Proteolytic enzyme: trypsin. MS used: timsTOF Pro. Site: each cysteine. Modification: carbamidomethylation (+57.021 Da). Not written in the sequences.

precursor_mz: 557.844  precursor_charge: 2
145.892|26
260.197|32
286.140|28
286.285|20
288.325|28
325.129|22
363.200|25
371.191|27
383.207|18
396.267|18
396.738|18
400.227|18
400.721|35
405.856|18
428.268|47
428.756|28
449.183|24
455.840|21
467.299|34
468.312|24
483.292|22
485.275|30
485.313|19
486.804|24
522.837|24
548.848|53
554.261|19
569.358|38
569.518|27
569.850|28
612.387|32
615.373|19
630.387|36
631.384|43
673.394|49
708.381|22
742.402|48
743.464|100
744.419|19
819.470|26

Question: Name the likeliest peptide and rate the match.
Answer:
#1 AATKLQELLK, 0.95

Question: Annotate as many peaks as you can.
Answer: 743.46 is y6, 548.85 is prec-H2O²⁺, 742.40 is b7, 630.39 is y5, 467.30 is b5-H2O, 260.20 is y2, 371.19 is int(LQE), 363.20 is b7-NH3²⁺, 486.80 is y8²⁺, 485.31 is b5

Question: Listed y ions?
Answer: y2, y5, y6 and y8.

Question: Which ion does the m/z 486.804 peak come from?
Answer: m/z 486.804: y8²⁺, the last 8 residues (TKLQELLK), charge 2+.